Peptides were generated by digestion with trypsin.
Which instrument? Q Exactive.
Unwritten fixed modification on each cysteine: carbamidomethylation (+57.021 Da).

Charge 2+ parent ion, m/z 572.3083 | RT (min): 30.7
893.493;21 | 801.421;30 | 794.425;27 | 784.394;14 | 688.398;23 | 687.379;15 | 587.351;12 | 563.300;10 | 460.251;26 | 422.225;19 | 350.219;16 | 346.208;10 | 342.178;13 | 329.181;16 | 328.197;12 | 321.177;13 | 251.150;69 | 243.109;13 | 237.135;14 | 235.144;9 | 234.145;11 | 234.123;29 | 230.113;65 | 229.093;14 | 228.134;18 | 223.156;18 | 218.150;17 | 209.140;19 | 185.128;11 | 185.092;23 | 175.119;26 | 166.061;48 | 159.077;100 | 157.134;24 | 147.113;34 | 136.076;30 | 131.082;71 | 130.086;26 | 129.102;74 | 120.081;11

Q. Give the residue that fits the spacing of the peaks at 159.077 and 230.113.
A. Taking the difference yields 71.036, in agreement with alanine (A), residue mass 71.037.

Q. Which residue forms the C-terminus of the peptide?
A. That is lysine (K).

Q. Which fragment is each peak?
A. 129.102 y1-H2O, 130.086 y1-NH3, 131.082 a2, 147.113 y1, 157.134 int AL-CO, 159.077 b2, 185.128 int AL, 218.150 y2, 228.134 int LN, 229.093 int NN, 230.113 b3, 243.109 int NQ, 328.197 y3-H2O, 329.181 y3-NH3, 342.178 int LNN, 346.208 y3, 460.251 y4, 563.300 p-H2O^2, 687.379 y6, 784.394 y7-NH3, 801.421 y7

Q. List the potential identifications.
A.
1. SAALNNLNQAK, probability 0.99
Looks chimeric with: IHVTGTITSSK, 2+, precursor 572.32. Ions: 234.145 y2, 251.150 b2, 321.177 y3, 350.219 b3, 422.225 y4, 794.425 y8, 893.493 y9